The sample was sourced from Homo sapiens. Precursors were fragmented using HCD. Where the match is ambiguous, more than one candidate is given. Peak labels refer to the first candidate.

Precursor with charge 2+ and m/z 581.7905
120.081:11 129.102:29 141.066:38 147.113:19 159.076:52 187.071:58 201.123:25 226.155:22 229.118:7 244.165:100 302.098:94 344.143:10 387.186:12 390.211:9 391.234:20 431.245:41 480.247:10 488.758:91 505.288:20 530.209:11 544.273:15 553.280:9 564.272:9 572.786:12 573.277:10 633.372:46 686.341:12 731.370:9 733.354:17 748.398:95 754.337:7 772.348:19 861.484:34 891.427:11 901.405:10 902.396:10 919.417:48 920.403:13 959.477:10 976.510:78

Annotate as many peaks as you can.
147.11: y1 +K
244.17: y2 +P
391.23: y3 +F
633.37: y5 +KN
748.40: y6 +D
861.48: y7 +L
431.25: y7^2
976.51: y8 +D
488.76: y8^2
553.28: y9^2 +E
187.07: b2 +GE
302.10: b3 +D
530.21: b5 +LD
772.35: b7 +KN
919.42: b8 +F
129.10: y1-H2O
226.16: y2-H2O
731.37: y6-NH3
959.48: y8-NH3
480.25: y8-NH3^2
544.27: y9-H2O^2
754.34: b7-H2O
901.41: b8-H2O
902.40: b8-NH3
159.08: a2
891.43: a8
572.79: precursor-H2O^2
573.28: precursor-NH3^2
201.12: int DL-CO
229.12: int DL
344.14: int DLD
390.21: int KNF
120.08: imm(F)

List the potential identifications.
GEDLDKNFPK, 0.99

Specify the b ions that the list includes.
b2, b3, b5, b7 and b8.

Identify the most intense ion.
m/z 244.165 is identified as y2, representing the last 2 residues (PK), charge 1+.

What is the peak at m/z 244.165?
The peak at m/z 244.165 is assigned to y2, which represents the last 2 residues (PK), charge 1+.

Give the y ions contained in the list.
y1, y2, y3, y5, y6, y7, y8 and y9.